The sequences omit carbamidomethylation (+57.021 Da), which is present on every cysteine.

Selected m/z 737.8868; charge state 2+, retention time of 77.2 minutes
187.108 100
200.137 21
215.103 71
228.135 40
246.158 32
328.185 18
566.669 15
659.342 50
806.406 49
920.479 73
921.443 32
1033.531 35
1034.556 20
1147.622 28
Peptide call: DVLNLNFGNLEAR [favoured]; or DVLNINFGNLEAR [outside chance]
Neutral mass: 1473.759 Da
Assignments, taking the likeliest candidate: 246.158 y2 | 659.342 y6 | 806.406 y7 | 1033.531 y9 | 215.103 b2 | 328.185 b3 | 187.108 a2 | 200.137 internal LN-CO | 228.135 internal LN

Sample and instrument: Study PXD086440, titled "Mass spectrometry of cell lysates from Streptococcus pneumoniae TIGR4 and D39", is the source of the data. The study's record names Streptococcus pneumoniae TIGR4 and Streptococcus pneumoniae D39. The proteins underwent trypsin digestion. These spectra were measured on Q Exactive HF.